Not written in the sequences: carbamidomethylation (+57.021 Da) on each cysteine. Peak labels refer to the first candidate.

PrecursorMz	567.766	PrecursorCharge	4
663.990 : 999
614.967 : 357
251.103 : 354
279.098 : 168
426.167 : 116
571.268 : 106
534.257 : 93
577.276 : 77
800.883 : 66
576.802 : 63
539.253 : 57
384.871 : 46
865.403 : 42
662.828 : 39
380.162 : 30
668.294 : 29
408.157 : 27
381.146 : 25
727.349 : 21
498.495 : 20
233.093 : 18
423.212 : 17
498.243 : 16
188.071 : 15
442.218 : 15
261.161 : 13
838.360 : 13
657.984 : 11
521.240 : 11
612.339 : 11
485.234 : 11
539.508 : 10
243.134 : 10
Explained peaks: 243.134 -> internal LE | 251.103 -> a2 | 261.161 -> internal FL | 279.098 -> b2 | 384.871 -> y9 3+ | 408.157 -> b3-H2O | 423.212 -> y10 3+ | 426.167 -> b3 | 442.218 -> y11 3+ | 485.234 -> y12 3+ | 498.243 -> y16 4+ | 498.495 -> y16 4+ 13C | 521.240 -> b4-H2O | 534.257 -> y13 3+ | 539.253 -> b4 | 576.802 -> y9 2+ | 577.276 -> y14 3+ | 614.967 -> y15 3+ | 662.828 -> y11 2+ | 663.990 -> y16 3+ | 668.294 -> b5 | 727.349 -> y12 2+ | 800.883 -> y13 2+ | 865.403 -> y14 2+
ID: DYFLEFEGDPHCLRDVQK
Conf.: good, 90%
Modifications: only the fixed ones | Formula: C101H146N26O32S | Calculated mass: 2267.0317 Da | Matched intensity: 92% | Bonds covered: 8 of 17 | Protein: Guanine nucleotide-binding protein subunit alpha-13 (Gna13, P27601) | Protein positions: 307-324 | Taxon: Mus musculus | Residues the ladder does not order: D1-Y2, P10-K18

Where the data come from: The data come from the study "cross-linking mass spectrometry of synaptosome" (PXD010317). The sample analysed here came from Mus musculus. Experimental condition: run type: fraction series; strain: C57BL/6; material: cerebellum; extract: synaptosome fraction; treatment: DSSO cross-linking; fraction: SCX fraction 17. The peptides result from digestion with trypsin. Run on LTQ Orbitrap Elite, fragmented with CID.